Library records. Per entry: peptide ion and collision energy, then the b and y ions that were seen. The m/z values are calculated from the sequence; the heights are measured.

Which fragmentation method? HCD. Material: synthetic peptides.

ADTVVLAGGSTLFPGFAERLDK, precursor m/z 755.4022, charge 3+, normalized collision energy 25
147.11 7 y1+
288.12 25 b3+
387.19 29 b4+
468.25 15 y8++
486.26 27 b5+
599.34 18 b6+
769.40 17 y14++
797.91 97 y15++
833.43 94 y16++
889.98 100 y17++
939.51 83 y18++
989.04 11 y19++
1032.55 27 y9+
1179.62 11 y10+

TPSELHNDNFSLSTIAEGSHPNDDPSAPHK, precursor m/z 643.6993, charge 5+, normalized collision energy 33
147.11 26 y1+
199.11 17 b2+
270.15 9 y5++
284.17 19 y2+
286.14 32 b3+
318.68 18 y6++
381.22 58 y3+
415.18 9 b4+
447.70 9 b8++
452.26 7 y4+
504.72 27 b9++
539.29 7 y5+
578.26 27 b10++
607.78 15 y11++
621.77 44 b11++
636.35 94 y6+
665.33 11 b6+
678.31 15 b12++
679.81 44 y13++
713.33 26 b20+++
736.35 11 y21+++
744.33 40 y14++
751.37 15 y7+
772.35 8 b14++
779.85 100 y15++
836.39 21 y16++
866.40 8 y8+
886.91 11 y17++
1008.44 10 b9+
1077.50 44 y10+
1155.51 9 b10+
1242.54 8 b11+

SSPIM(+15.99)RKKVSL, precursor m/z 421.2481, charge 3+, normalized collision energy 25
132.10 1 y1+
175.07 15 b2+
219.13 1 y2+
318.20 1 y3+
365.75 1 y6++
439.27 1 y7++
446.30 1 y4+
472.77 1 b8++
495.81 3 y8++
522.31 1 b9++
544.34 100 y9++
565.82 1 b10++
574.39 1 y5+
587.85 6 y10++
877.53 1 y7+

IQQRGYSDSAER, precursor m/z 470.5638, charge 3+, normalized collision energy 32
175.12 12 y1+
231.62 1 y4++
242.15 5 b2+
304.16 3 y2+
373.70 1 b6++
375.20 5 y3+
417.22 1 b7++
462.23 28 y4+
520.74 4 y9++
526.31 1 b4+
577.26 10 y5+
583.33 1 b5+
584.77 66 y10++
648.80 100 y11++
664.29 12 y6+
746.39 2 b6+
827.35 1 y7+
884.37 6 y8+
948.45 1 b8+

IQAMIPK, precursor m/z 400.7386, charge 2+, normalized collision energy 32
147.11 17 y1+
242.15 13 b2+
244.17 100 y2+
313.19 7 b3+
344.20 1 y6++
357.25 8 y3+
444.23 6 b4+
488.29 3 y4+
559.33 17 y5+
687.39 10 y6+

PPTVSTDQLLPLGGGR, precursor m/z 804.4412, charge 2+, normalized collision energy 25
175.12 12 y1+
195.11 6 b2+
289.16 5 y3+
296.16 17 b3+
346.18 10 y4+
395.23 31 b4+
459.27 5 y5+
482.26 16 b5+
556.32 100 y6+
583.31 8 b6+
669.40 30 y7+
698.34 45 b7+
755.91 81 y15++
782.49 10 y8+
910.55 40 y9+
939.48 17 b9+
1025.57 20 y10+
1052.56 33 b10+
1126.62 16 y11+
1213.65 39 y12+
1312.72 12 y13+
1413.77 13 y14+
1510.82 8 y15+

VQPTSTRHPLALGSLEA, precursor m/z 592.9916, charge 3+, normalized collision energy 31
219.10 13 y2+
228.13 99 b2+
454.24 3 b8++
559.31 21 b10++
594.83 36 b11++
651.37 18 b12++
679.88 35 b13++
723.40 100 b14++
770.42 4 b7+
775.42 29 y15++
779.94 21 b15++
844.46 18 b16++
907.47 18 b8+

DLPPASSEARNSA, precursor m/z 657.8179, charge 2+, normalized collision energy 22
177.09 1 y2+
229.12 2 b2+
291.13 1 y3+
326.17 2 b3+
423.22 1 b4+
447.23 1 y4+
494.26 1 b5+
495.24 1 y10++
518.27 1 y5+
543.76 100 y11++
581.29 1 b6+
600.30 1 y12++
613.29 1 b12++
647.31 1 y6+
668.33 1 b7+
734.34 1 y7+
797.37 1 b8+
821.37 1 y8+
868.40 1 b9+
892.41 1 y9+
989.46 6 y10+
1024.51 1 b10+
1086.52 3 y11+
1138.55 1 b11+

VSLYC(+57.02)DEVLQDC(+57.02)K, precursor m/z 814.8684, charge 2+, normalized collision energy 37
147.11 11 y1+
187.11 30 b2+
300.19 10 b3+
307.14 100 y2+
422.17 53 y3+
463.26 2 b4+
550.23 41 y4+
583.74 1 y9++
663.31 68 y5+
665.28 1 y10++
738.31 1 b6+
762.38 20 y6+
867.36 2 b7+
891.42 13 y7+
1006.45 23 y8+
1166.48 22 y9+
1329.54 11 y10+
1442.63 1 y11+
1529.66 1 y12+

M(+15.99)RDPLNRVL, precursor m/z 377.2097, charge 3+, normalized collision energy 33
132.10 5 y1+
152.58 1 b2++
210.09 10 b3++
231.17 2 y2+
304.14 4 b2+
356.23 1 y6++
387.27 7 y3+
419.17 57 b3+
450.23 4 b7++
491.79 1 y8++
501.31 100 y4+
516.22 31 b4+
614.40 9 y5+
629.31 2 b5+
711.45 3 y6+